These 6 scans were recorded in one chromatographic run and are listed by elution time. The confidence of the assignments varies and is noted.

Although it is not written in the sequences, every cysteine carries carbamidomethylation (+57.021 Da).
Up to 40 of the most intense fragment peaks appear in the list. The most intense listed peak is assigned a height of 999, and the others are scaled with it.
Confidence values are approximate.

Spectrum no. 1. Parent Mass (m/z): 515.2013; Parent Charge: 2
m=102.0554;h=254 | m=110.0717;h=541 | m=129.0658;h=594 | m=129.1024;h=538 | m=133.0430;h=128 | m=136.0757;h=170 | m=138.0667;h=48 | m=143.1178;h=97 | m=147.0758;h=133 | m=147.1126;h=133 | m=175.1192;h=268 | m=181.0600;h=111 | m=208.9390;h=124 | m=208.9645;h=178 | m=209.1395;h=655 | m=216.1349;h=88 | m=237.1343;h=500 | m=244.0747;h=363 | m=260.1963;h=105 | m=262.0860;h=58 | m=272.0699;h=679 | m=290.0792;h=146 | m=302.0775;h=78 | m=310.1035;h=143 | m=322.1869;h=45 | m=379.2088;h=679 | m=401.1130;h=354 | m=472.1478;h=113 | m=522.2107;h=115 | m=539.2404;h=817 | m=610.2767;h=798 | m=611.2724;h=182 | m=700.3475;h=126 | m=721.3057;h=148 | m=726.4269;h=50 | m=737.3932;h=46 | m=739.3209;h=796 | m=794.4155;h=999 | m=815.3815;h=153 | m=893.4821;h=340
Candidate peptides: {"ECEACGFR with an M+1 precursor": "99%"}
PTMs: only the fixed ones
Theoretical neutral mass: 1027.3852 Da
Backbone bonds with an ion: 6 of 7
Assignments: a1 at 102.0554 | immonium C(cam) at 133.0430 | y1 at 175.1192 | a2 at 262.0860 | b2-H2O at 272.0699 | b2 at 290.0792 | y2 at 322.1869 | y3 at 379.2088 | b3-H2O at 401.1130 | b4-H2O at 472.1478 | y4-NH3 at 522.2107 | y4 at 539.2404 | y5 at 610.2767 | y6-H2O at 721.3057 | y6 at 739.3209

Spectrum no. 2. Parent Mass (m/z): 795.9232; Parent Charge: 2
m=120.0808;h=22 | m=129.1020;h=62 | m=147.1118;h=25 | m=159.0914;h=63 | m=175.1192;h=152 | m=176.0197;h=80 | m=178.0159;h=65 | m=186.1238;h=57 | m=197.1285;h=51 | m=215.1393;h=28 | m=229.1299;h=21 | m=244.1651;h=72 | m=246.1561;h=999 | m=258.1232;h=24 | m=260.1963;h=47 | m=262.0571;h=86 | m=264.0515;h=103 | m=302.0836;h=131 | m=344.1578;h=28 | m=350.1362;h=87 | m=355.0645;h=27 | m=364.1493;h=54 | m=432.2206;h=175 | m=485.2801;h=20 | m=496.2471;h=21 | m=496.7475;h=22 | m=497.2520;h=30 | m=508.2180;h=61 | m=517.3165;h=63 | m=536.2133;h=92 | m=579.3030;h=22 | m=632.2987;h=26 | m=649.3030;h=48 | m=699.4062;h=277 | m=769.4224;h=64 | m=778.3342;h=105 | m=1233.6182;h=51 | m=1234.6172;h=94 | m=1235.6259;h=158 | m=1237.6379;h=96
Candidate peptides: {"KVFQEIITN(+0.98)GSEPK": "35%"}
Assignments: immonium F at 120.0808 | y1-H2O at 129.1020 | y1 at 147.1118 | y2 at 244.1651 | b4-H2O at 485.2801 | y6 at 632.2987

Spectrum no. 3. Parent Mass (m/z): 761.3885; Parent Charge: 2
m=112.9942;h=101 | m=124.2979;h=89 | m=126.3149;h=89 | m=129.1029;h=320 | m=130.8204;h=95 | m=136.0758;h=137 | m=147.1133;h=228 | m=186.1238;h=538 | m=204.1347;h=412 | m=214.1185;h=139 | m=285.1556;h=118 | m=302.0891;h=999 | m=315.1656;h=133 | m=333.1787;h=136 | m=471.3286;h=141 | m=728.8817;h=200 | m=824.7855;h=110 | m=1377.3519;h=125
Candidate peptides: {"KGEVEQVM(+15.99)ASLEGK with an M+1 precursor": "85%"}
PTMs: oxidation on M8
Theoretical neutral mass: 1519.7552 Da
Backbone bonds with an ion: 5 of 13
Species: Liquorilactobacillus hordei
Assignments: y1-H2O at 129.1029 | y1 at 147.1133 | b2 at 186.1238 | y2 at 204.1347 | b3 at 315.1656 | y3 at 333.1787

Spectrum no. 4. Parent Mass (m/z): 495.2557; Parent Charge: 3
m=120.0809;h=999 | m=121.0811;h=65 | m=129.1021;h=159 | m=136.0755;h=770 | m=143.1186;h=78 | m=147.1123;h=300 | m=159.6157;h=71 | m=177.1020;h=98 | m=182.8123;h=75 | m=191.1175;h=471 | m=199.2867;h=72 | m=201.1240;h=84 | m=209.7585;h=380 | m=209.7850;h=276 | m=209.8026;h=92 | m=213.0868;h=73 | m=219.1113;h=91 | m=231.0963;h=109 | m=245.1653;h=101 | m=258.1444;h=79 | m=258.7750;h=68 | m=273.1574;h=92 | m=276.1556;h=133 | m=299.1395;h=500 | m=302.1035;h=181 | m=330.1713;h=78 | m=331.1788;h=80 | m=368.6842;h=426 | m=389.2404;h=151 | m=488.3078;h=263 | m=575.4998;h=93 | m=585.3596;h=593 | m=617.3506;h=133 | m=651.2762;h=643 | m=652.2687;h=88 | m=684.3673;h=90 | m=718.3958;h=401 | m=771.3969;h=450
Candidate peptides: {"YDRDTITEVLEK with an M+2 precursor": "99%"}
PTMs: none
Theoretical neutral mass: 1480.7409 Da
Backbone bonds with an ion: 7 of 11
Species: Liquorilactobacillus hordei
Assignments: y1-H2O at 129.1021 | immonium Y at 136.0755 | y1 at 147.1123 | y2-H2O at 258.1444 | y2 at 276.1556 | y3 at 389.2404 | y4 at 488.3078 | y5 at 617.3506 | b5 at 651.2762 | y6 at 718.3958

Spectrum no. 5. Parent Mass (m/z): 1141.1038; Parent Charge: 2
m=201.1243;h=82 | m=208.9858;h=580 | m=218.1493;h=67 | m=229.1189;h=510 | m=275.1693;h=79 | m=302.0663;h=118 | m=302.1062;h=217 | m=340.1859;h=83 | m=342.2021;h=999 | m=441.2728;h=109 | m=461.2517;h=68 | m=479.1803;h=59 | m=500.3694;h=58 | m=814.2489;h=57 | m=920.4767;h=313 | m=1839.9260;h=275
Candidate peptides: {"DILVPELIGDNHNILYWAGK with an M+1 precursor": "90%"}
PTMs: none
Theoretical neutral mass: 2279.1950 Da
Backbone bonds with an ion: 5 of 19
Species: Liquorilactobacillus hordei
Assignments: a2 at 201.1243 | b2 at 229.1189 | y3 at 275.1693 | int PEL at 340.1859 | b3 at 342.2021 | b4 at 441.2728 | y4 at 461.2517 | y16++ at 920.4767 | y16 at 1839.9260

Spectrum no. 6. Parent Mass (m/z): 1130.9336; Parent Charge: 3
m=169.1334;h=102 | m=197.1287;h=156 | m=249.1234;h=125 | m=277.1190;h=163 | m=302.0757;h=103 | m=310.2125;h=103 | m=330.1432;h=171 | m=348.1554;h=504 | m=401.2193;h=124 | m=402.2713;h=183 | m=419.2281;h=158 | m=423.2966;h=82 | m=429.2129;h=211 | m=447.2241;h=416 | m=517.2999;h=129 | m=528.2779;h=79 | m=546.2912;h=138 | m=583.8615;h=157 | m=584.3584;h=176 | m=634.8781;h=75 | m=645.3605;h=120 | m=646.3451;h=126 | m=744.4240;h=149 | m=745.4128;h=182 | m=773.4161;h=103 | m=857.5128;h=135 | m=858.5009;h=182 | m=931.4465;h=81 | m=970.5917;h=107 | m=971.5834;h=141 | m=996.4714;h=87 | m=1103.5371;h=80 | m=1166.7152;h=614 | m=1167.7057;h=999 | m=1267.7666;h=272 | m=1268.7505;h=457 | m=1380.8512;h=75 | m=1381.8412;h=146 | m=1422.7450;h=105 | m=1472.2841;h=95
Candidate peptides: {"EFAVVNLDTLNKFDDGTEITPVLLVEN(+0.98)GVVK with an M+1 precursor": "90%"}
PTMs: deamidation on N27
Theoretical neutral mass: 3388.7654 Da
Backbone bonds with an ion: 14 of 30
Species: Liquorilactobacillus hordei
Assignments: int PV-CO at 169.1334 | int PV at 197.1287 | a2 at 249.1234 | b2 at 277.1190 | int PVL at 310.2125 | b3-H2O at 330.1432 | b3 at 348.1554 | y4 at 402.2713 | a4 at 419.2281 | int PVLL at 423.2966 | b4-H2O at 429.2129 | b4 at 447.2241 | y5 at 517.2999 | b5-H2O at 528.2779 | b5 at 546.2912 | y11++ at 584.3584 | y12++ at 634.8781 | y6 at 646.3451 | y7 at 745.4128 | b7 at 773.4161 | y8 at 858.5009 | b17-H2O++ at 931.4465 | y9 at 971.5834 | b18-NH3++ at 996.4714 | b20-NH3++ at 1103.5371 | y11 at 1167.7057 | y12 at 1268.7505 | y13 at 1381.8412 | y26++ at 1422.7450 | y27++ at 1472.2841

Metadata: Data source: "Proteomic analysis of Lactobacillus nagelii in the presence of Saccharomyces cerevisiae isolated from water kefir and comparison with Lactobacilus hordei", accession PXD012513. Cultures TCA-precipitated, acetone washed, urea lysis with glass-bead disruption, DTT reduction, chloroacetamide alkylation, trypsin digestion, C18 desalting; nanoLC C18 120 min gradient on Q Exactive HF, data-dependent HCD, label-free. Experimental condition: organism: Liquorilactobacillus hordei; strain: TMW 1.1822; material: whole culture cells; treatment: none (single culture); time: 10 hour; medium: water kefir medium. The protease here was trypsin. The fragmentation method was HCD, and the measurements were made on Q Exactive HF.